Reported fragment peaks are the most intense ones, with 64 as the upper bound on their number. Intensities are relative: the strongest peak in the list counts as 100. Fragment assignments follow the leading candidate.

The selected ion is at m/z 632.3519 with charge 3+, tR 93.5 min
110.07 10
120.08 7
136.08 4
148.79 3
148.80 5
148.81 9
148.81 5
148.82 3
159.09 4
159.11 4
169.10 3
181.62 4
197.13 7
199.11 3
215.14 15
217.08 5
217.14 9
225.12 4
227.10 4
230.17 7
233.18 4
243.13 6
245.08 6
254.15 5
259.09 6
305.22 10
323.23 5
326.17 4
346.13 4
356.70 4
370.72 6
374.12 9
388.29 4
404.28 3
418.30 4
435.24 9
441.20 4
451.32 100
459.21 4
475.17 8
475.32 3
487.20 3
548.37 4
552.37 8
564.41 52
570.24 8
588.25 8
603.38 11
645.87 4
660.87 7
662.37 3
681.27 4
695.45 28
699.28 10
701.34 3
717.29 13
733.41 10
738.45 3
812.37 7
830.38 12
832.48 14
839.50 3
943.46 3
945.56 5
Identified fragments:
- a2, 215.14
- int(TD), 217.08
- b2-H2O, 225.12
- b2, 243.13
- int(DE), 245.08
- int(EE), 259.09
- whole tag, 305.22
- b3-H2O, 326.17
- int(TDE), 346.13
- int(DEE), 374.12
- b4-H2O, 441.20
- y1, 451.32
- b4, 459.21
- int(TDEE), 475.17
- int(DEEI), 487.20
- y2, 564.41
- b5-H2O, 570.24
- b5, 588.25
- y3, 695.45
- b6-H2O, 699.28
- b6, 717.29
- b7-H2O, 812.37
- b7, 830.38
- b8, 943.46
Best match: ELTDEEILASVMIK(tmtpro)
Probability: 0.99
Modifications: a TMTpro tag on K14
Elemental formula: C77[13C]7H144N16[15N]2O28S
Precursor mass error: +2.4 ppm
Share of listed intensity explained: 60%
Bond coverage: 9 of 13
Protein's organism: Mus musculus
Observed mass: 1894.034 Da
Order not fixed by the main ion series: E1-L2, T3-D4, A9-V11

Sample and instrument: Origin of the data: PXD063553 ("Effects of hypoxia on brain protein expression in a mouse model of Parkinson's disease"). The sample was sourced from Mus musculus. Experimental condition: strain: C57BL/6J; material: substantia nigra; extract: phosphopeptide enrichment (Fe-NTA); method: TMTpro multiplex, Orbitrap LC-MS/MS; mixed conditions: alpha-synuclein monomer or preformed fibril injection, normoxia (21% oxygen) or hypoxia (11% oxygen). Protease for the digest: trypsin. Spectra were acquired by HCD fragmentation.